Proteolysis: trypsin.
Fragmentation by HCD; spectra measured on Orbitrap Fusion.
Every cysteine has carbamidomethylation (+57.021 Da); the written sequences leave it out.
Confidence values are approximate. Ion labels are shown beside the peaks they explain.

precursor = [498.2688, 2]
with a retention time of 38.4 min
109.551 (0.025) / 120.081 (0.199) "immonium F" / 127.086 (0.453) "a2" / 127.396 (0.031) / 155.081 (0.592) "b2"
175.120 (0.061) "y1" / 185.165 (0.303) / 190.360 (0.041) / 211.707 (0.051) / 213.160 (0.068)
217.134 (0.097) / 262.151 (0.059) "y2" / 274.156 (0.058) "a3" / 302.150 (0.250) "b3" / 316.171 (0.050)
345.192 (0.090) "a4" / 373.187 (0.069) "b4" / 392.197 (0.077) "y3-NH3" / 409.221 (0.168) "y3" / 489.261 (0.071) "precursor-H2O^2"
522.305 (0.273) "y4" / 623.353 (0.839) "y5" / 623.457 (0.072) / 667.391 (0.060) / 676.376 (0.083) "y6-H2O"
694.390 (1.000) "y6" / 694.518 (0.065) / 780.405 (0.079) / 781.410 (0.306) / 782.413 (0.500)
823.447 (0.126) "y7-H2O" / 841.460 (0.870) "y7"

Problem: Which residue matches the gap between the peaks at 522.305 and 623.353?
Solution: That is a gap of 101.048, so it matches threonine (T) (residue mass 101.048).

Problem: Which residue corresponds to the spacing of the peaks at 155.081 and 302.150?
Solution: They sit 147.069 apart, and that matches phenylalanine (F) (residue mass 147.068).

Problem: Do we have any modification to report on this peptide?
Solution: No, none.

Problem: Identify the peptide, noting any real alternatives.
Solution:
  GPFATLFSR, probability 99%

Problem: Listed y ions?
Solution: y1, y2, y3, y4, y5, y6 and y7.